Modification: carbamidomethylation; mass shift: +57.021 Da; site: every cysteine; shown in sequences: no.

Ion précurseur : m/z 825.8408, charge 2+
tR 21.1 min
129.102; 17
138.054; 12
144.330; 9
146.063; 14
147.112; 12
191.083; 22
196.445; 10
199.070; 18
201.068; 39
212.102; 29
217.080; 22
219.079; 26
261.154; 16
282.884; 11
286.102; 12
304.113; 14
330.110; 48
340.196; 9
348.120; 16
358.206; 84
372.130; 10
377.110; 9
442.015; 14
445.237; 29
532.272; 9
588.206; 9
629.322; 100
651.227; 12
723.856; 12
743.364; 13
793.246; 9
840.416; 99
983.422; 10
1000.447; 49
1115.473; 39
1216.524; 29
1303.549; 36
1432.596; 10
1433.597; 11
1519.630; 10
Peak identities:
ion	m/z
y(6)	629.322
y(8)	840.416
y(3)	358.206
y(9)	1000.447
b(3)-H2O	330.110
b(2)-H2O	201.068
y(10)	1115.473
y(12)	1303.549
y(11)	1216.524
y(4)	445.237
internal PN	212.102
b(2)	219.079
internal SE	217.080
a(2)	191.083
internal SE-H2O	199.070
y(1)-H2O	129.102
b(3)	348.120
y(2)	261.154
internal SES	304.113
y(7)	743.364
b(6)	651.227
internal SES-H2O	286.102
y(1)	147.112
y(13) 13C	1433.597
y(14)	1519.630
y(9)-NH3	983.422
internal CPN	372.130
y(13)	1432.596
internal TDC	377.110
y(3)-H2O	340.196
y(5)	532.272
b(7)-H2O	793.246
Peptide: MSESTDCPNPSSPNK, high, 99%
Mods: only the fixed ones
Elemental formula: C64H103N19O28S2
Calculated mass: 1649.6661 Da
Precursor error: +0.6 ppm
Share of listed intensity explained: 90%
Protein: non-specific serine/threonine protein kinase (STK10, A0A671X4Z8)
Taxon: Sparus aurata

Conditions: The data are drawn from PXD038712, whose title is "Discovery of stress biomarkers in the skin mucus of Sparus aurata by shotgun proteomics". Sample species: Sparus aurata. The sample: material: skin mucus; treatment: hypoxia. The protein sample was treated with trypsin for digestion. Mass spectrometer used: Q Exactive.